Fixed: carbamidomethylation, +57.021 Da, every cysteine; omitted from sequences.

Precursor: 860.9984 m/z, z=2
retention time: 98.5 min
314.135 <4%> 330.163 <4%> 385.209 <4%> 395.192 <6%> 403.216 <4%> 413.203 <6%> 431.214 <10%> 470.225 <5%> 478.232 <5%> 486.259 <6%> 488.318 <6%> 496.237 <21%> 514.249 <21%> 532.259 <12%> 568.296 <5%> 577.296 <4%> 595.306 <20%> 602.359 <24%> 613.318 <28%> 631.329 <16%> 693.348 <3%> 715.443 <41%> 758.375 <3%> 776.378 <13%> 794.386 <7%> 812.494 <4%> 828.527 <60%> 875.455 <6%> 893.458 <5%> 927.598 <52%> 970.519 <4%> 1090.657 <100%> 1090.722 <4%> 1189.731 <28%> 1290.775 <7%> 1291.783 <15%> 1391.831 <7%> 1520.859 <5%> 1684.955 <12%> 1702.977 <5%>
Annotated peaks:
m/z 488.32: y4
m/z 602.36: y5 +N
m/z 715.44: y6 +L
m/z 828.53: y7 +L
m/z 927.60: y8 +V
m/z 1090.66: y9 +Y
m/z 1189.73: y10 +V
m/z 1290.78: y11 +T
m/z 1391.83: y12 +T
m/z 1520.86: y13 +E
m/z 330.16: b3 +TVE
m/z 431.21: b4 +T
m/z 532.26: b5 +T
m/z 631.33: b6 +V
m/z 794.39: b7 +Y
m/z 893.46: b8 +V
m/z 413.20: b4-H2O
m/z 514.25: b5-H2O
m/z 613.32: b6-H2O
m/z 776.38: b7-H2O
m/z 875.46: b8-H2O
m/z 403.22: a4
Peptide: TVETTVYVLLNTLVR - 0.99
Modified residues: none
Elemental formula: C78H133N19O24
Calculated monoisotopic mass: 1719.9771 Da
Measured neutral mass: 1719.982 Da

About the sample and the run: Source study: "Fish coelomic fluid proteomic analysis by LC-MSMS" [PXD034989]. The enzyme used for digestion was trypsin. Data were collected on timsTOF Pro.